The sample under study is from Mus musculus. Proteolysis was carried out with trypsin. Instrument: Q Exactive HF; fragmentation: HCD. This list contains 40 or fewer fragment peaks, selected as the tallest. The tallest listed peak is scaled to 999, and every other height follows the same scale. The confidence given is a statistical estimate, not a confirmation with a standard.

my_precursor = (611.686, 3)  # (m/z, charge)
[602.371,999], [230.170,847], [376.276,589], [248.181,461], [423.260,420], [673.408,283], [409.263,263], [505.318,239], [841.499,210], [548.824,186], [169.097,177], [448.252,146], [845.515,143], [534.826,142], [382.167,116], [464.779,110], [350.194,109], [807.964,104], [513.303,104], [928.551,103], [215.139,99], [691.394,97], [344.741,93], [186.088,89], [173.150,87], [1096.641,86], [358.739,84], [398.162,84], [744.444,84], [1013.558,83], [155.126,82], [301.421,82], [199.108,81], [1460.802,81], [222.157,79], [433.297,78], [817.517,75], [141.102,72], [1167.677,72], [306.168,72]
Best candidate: [+229.1629]-K[+229.1629]EEM[+15.9949]PAAPEK[+229.1629], near certain, 99%
Modifications: a TMT 6/10/11-plex tag on the N-terminus, a TMT 6/10/11-plex tag on K1, oxidation on M4 and a TMT 6/10/11-plex tag on K10; Explained intensity: 61%; Species: Mus musculus; Measured neutral mass: 1832.036 Da; Order not shown by the fragments: K1-E2
Explained peaks:
y3	602.371
intact tag	230.170
y1	376.276
b3 2+	423.260
y4	673.408
y2	505.318
y6	841.499
int. PA	169.097
b3	845.515
b4-CH4SO	928.551
b6-CH4SO	1096.641
b2 2+	358.739
y5	744.444
a3	817.517
int. PA-CO	141.102
b7-CH4SO	1167.677